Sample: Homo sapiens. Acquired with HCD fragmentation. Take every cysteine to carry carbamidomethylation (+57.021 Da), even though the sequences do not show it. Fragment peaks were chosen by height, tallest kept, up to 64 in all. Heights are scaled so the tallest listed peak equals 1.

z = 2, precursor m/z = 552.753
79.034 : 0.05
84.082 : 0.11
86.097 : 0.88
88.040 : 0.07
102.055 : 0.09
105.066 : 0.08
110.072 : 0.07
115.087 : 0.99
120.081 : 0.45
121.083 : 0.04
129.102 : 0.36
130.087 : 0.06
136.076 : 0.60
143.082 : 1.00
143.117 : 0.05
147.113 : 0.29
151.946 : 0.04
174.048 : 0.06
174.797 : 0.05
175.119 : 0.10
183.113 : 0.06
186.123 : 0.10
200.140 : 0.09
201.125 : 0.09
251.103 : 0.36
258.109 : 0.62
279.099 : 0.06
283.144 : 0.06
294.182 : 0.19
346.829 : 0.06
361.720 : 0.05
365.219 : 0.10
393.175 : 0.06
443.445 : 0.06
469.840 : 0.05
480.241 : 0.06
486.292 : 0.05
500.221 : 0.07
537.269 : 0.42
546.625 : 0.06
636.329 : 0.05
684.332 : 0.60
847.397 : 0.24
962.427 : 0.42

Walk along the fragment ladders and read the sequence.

From precursor m/z 552.753 and charge 2+, the neutral mass comes to 1103.491 Da.

With water plus a proton (19.018) as the starting point, the y ladder from the C-terminus reads:
y1 147.113: +128.095 = K
y2 294.182: +147.069 = F
y3 365.219: +71.037 = A
y4 480.241: +115.022 = D
y5 537.269: +57.028 = G
y6 684.332: +147.063 = F
y7 847.397: +163.065 = Y
y8 962.427: +115.030 = D
From: last y ion; to: whole peptide (MH+); difference: 142.07 = possibly A + A

The b series goes from the N-terminus, and its starting value is a proton (1.007):
b2 143.082: +142.075 = possibly A + A
b3 258.109: +115.027 = D

That gives [gap 142.075]DYFGDAFK; these steps do not settle the rest.

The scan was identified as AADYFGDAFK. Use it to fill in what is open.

Gap 142.075 -> AA (142.074)
Total: 1103.492 Da calculated, 1103.491 Da from the precursor.

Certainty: 99%
Peak labels: 84.082 -> Imm-K-NH3; 88.040 -> Imm-D; 115.087 -> a2; 120.081 -> Imm-F; 121.083 -> Imm-F isotope; 129.102 -> y1-H2O; 130.087 -> y1-NH3; 136.076 -> Imm-Y; 143.082 -> b2; 147.113 -> y1; 251.103 -> internal DY-CO; 258.109 -> b3; 279.099 -> internal DY; 294.182 -> y2; 365.219 -> y3; 480.241 -> y4; 537.269 -> y5; 684.332 -> y6; 847.397 -> y7; 962.427 -> y8